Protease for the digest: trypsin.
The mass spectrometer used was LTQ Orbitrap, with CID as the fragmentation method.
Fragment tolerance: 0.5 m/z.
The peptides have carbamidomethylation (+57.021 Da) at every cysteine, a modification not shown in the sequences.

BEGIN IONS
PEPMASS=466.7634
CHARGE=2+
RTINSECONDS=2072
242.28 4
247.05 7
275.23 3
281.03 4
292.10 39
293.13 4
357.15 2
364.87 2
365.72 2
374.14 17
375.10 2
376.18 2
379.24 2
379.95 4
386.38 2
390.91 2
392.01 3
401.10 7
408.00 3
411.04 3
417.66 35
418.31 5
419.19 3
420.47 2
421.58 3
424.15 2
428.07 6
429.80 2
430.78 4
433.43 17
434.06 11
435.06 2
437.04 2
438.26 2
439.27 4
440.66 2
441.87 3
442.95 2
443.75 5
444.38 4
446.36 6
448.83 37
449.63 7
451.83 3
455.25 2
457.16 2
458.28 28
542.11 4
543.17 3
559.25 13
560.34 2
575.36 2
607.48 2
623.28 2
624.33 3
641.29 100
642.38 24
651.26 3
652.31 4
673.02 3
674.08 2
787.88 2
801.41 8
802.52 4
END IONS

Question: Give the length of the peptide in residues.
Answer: Its length is 8 residues.

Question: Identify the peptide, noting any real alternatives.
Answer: YQGPLVQK
Confidence in the match: probable, 90%
Could also be: n/a

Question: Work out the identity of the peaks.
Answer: 641.29 is y6, 292.10 is b2, 642.38 is y6 isotope, 374.14 is y3, 559.25 is b5, 428.07 is b4-H2O, 624.33 is y6-NH3, 560.34 is b5 isotope, 375.10 is y3 isotope

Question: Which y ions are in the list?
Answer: y3 and y6.

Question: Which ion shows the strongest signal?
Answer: The ion y6 gives the peak at m/z 641.29; it corresponds to the last 6 residues (GPLVQK), charge 1+.